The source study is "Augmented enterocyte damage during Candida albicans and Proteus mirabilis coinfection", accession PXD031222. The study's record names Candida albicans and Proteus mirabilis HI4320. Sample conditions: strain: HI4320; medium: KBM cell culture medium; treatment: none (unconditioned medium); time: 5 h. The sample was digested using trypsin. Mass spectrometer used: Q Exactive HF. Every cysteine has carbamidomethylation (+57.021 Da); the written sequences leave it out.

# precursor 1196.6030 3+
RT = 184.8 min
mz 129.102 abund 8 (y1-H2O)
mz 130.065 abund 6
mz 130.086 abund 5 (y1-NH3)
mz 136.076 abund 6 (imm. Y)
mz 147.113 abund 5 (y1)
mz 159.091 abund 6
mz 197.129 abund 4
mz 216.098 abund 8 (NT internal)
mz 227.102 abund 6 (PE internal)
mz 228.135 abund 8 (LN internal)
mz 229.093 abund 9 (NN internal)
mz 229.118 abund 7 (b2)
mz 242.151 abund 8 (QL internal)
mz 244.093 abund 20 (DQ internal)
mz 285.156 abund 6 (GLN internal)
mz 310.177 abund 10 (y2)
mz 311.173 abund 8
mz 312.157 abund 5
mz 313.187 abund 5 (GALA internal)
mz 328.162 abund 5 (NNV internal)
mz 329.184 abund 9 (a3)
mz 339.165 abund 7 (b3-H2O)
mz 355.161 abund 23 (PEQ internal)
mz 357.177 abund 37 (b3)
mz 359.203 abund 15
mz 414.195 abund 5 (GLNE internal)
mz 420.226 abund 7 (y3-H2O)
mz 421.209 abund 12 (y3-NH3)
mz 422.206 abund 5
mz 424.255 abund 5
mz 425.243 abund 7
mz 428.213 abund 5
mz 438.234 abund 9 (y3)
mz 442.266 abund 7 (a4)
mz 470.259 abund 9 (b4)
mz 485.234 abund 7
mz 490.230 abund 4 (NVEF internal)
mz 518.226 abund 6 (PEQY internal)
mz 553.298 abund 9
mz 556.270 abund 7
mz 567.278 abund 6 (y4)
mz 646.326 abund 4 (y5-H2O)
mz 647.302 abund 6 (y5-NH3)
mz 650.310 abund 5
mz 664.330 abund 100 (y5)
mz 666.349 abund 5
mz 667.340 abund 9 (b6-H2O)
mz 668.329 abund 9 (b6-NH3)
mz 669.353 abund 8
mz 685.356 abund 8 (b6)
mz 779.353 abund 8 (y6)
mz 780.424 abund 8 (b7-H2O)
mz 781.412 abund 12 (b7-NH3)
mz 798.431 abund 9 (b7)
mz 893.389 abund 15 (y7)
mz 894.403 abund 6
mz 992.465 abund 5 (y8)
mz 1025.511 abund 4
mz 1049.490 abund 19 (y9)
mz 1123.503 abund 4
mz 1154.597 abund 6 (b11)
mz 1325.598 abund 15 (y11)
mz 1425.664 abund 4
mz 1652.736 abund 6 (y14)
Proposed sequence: LDQLNTLLDGALAAGLNEINNVEFGVNDPEQYK
Probability correct: 0.99
Not ruled out: nothing close
Formula: C157H247N41O55
Precursor mass error: +2.2 ppm
Intensity explained: 80%
Protein match: Exported protein (PMI2036, B4F0Q4)
Species: Proteus mirabilis
Measured neutral mass: 3586.787 Da
Residues whose order the peaks leave open: L1-D2, N5-T6, L8-A11, L12-I19, N20-V22, E23-F24